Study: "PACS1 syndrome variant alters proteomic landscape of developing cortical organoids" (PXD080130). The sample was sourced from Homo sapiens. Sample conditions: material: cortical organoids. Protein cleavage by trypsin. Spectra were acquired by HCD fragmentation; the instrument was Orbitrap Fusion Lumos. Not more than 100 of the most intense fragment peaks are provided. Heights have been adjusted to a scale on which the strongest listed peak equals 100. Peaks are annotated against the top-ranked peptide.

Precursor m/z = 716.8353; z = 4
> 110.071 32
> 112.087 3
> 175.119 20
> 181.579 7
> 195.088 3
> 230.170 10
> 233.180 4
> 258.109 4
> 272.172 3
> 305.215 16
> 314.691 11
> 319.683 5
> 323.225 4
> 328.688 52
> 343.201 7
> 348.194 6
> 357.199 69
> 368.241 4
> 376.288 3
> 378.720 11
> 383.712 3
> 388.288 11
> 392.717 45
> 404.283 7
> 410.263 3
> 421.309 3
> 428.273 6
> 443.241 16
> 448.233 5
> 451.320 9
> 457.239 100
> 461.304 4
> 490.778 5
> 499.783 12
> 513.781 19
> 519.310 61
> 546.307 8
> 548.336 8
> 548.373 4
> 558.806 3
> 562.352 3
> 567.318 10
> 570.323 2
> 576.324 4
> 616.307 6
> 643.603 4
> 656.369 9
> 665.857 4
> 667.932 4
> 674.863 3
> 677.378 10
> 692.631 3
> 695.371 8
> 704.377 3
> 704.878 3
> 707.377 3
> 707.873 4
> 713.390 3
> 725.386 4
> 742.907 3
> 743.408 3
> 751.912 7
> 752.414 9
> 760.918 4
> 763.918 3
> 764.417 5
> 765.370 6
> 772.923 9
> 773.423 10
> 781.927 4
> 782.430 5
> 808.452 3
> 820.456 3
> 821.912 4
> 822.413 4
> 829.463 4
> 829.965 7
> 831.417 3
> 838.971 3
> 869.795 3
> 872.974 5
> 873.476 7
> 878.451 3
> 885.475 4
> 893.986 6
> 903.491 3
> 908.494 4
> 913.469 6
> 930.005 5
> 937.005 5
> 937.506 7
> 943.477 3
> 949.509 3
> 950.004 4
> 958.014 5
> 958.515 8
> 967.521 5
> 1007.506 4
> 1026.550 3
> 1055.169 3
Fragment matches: 110.07: H immonium, 112.09: R-NH3 immonium, 175.12: y1, 195.09: HG internal, 258.11: GAE internal, 305.22: cleaved tag, 319.68: b3-H2O 2+, 328.69: b3 2+, 348.19: b4-H2O 2+, 357.20: b4 2+, 376.29: a1, 383.71: b5-H2O 2+, 392.72: b5 2+, 404.28: b1, 410.26: y3-H2O, 428.27: y3, 448.23: b6-H2O 2+, 457.24: b6 2+, 513.78: b7 2+, 519.31: b2, 570.32: b8 2+, 616.31: y11-H3PO4 2+, 656.37: b3, 713.39: b4, 765.37: y6, 885.48: a6, 913.47: b6, 1026.55: b7
Possible identities:
1) [TMTpro]-VDHGAEIITQS[Phospho]PGRSS[Phospho]VAS[Phospho]PRR, 0.25
2) [TMTpro]-VDHGAEIITQS[Phospho]PGRS[Phospho]SVAS[Phospho]PRR, 0.25
3) [TMTpro]-VDHGAEIIT[Phospho]QS[Phospho]PGRSSVAS[Phospho]PRR, 0.20
4) [TMTpro]-VDHGAEIIT[Phospho]QSPGRSS[Phospho]VAS[Phospho]PRR, 0.10
5) other, 0.20
Neutral mass: 2863.312 Da